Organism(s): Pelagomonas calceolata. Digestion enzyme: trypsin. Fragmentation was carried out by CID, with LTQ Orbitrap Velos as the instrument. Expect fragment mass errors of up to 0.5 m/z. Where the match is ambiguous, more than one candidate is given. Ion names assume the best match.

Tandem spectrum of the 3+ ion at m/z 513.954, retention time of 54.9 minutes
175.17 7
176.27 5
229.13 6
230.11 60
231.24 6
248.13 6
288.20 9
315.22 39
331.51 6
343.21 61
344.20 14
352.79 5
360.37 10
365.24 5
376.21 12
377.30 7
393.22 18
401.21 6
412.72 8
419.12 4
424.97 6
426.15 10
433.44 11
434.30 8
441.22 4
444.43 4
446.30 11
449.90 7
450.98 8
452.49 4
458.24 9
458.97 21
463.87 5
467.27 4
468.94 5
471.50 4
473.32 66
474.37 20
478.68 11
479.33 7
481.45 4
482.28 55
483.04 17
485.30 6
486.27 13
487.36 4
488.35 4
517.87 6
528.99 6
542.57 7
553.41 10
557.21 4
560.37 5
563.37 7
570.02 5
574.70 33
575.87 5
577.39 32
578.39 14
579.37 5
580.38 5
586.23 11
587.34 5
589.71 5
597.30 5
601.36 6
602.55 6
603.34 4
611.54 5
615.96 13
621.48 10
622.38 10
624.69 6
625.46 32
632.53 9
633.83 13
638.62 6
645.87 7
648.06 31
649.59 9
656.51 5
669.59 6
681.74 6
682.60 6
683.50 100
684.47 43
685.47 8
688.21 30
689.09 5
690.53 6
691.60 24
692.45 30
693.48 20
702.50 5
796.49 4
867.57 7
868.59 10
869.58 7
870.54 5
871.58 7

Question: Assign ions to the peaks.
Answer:
- 175.17: y1
- 577.39: y5
- 692.45: y6
- 563.37: b3
- 360.37: b4^2
- 482.28: b6^2
- 648.06: b9^2
- 683.50: b10^2
- 376.21: y3-17
- 473.32: b6-18^2
- 393.22: y3 or b1
- 574.70: y10^2 or b8^2
- 578.39: y5 iso1

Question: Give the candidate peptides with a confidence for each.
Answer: [TMT6plex]-YLGREDALFAR, probability 99%

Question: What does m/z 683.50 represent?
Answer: It is b10^2 at m/z 683.50: the first 10 residues (YLGREDALFA), charge 2+.

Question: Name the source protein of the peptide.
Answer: Uncharacterized protein (PECAL_5P05200, A0A8J2X0M2), residues 164 to 174.

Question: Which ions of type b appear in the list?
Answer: b3, b4, b6, b9 and b10.

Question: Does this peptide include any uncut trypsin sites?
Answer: 1, namely after R4.